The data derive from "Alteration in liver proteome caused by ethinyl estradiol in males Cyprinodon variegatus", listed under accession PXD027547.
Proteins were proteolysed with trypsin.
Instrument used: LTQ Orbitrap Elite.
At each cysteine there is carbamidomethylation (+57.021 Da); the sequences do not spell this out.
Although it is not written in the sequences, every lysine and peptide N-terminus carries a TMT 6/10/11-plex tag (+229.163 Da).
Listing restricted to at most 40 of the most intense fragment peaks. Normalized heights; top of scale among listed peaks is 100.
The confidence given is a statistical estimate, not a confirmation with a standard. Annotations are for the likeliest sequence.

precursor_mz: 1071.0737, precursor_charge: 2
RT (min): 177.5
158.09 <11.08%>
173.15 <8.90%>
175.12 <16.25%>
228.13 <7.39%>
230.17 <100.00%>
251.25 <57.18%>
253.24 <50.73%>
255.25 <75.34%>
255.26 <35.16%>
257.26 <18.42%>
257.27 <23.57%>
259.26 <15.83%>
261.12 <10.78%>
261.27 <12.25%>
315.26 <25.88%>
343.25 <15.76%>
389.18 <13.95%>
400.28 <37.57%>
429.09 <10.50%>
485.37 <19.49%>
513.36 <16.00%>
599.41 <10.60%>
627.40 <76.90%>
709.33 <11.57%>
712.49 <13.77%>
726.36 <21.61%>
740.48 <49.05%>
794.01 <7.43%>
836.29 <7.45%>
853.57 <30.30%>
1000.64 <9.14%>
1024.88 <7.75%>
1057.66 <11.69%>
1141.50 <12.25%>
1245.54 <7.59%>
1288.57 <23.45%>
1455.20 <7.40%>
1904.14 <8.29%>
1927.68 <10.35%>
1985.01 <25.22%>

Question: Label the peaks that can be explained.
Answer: [(175.12, "y1"), (726.36, "y5"), (1141.50, "y9"), (1288.57, "y10"), (343.25, "b1"), (400.28, "b2"), (513.36, "b3"), (627.40, "b4"), (740.48, "b5"), (853.57, "b6"), (1000.64, "b7"), (1057.66, "b8"), (158.09, "y1-NH3"), (709.33, "y5-NH3"), (315.26, "a1"), (485.37, "a3"), (599.41, "a4"), (712.49, "a5"), (228.13, "internal-LN"), (261.12, "internal-PY"), (389.18, "internal-PYQ"), (230.17, "intact tag")]

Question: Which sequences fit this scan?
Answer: LGLNLLFGPCTPYQYR - 99%